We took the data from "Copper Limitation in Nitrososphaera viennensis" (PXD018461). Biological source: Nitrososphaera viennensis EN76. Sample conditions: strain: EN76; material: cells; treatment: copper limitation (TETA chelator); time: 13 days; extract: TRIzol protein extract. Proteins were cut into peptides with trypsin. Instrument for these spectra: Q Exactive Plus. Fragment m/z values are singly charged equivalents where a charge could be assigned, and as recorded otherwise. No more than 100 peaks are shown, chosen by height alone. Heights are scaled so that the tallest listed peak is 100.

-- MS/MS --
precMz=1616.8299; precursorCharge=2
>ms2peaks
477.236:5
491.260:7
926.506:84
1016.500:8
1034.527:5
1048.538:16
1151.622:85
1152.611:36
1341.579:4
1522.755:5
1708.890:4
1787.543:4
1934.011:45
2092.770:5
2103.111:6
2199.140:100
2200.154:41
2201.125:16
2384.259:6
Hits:
- YELLATGTGQPPAPQSVEEIPQPPLQQSTR	uncertain
Precursor neutral mass: 3231.645 Da
Labelled peaks: y4 at 491.260, y8 at 926.506, b10-H2O at 1016.500, b10 at 1034.527, y10 at 1151.622, y15 at 1708.890, y17 at 1934.011, y20 at 2199.140, y20 iso1 at 2200.154, y22 at 2384.259